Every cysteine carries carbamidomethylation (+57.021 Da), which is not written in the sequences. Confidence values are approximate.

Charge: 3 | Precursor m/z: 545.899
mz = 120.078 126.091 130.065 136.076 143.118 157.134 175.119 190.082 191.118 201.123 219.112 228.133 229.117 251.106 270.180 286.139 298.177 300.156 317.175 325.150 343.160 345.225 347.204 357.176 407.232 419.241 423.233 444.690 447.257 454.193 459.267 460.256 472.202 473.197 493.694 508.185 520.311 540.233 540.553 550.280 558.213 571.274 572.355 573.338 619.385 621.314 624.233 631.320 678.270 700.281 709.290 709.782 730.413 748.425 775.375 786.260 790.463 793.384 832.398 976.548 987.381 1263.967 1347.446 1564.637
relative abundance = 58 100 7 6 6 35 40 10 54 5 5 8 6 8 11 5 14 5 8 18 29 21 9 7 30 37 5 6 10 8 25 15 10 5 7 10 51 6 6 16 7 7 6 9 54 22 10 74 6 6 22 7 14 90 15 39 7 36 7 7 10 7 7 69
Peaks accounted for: y1 +R at 175.119, y3 +PF at 419.241, y4 +M at 550.280, y5 +A at 621.314, y11(2+) at 709.290, y11(3+) at 473.197, y12 +F at 1564.637, b2 +AF at 219.112, b3 +K at 347.204, b8(2+) at 508.185, y7-H3PO4 at 832.398, y11-H2O(2+) at 700.281, a2 at 191.118, p-NH3(3+) at 540.233, F immonium at 120.078
Best hit: AFKDEDT(+79.97)QAMPFR
Chance of being right: 95%
PTMs: phosphorylation on T7
Molecular formula: C68H103N18O25PS
Calculated mass: 1634.6800 Da
Backbone bonds with an ion: 7 of 12
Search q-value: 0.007
Source protein: Ovalbumin (SERPINB14, P01012)
Measured neutral mass: 1634.675 Da
Order not shown by the fragments: D4-Q8, P11-F12

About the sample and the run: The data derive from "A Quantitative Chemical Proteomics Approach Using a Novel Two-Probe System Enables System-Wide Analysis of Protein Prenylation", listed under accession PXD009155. Species in the dataset: Homo sapiens and Mus musculus. Peptides were produced with trypsin as the protease. MS instrument: Q Exactive.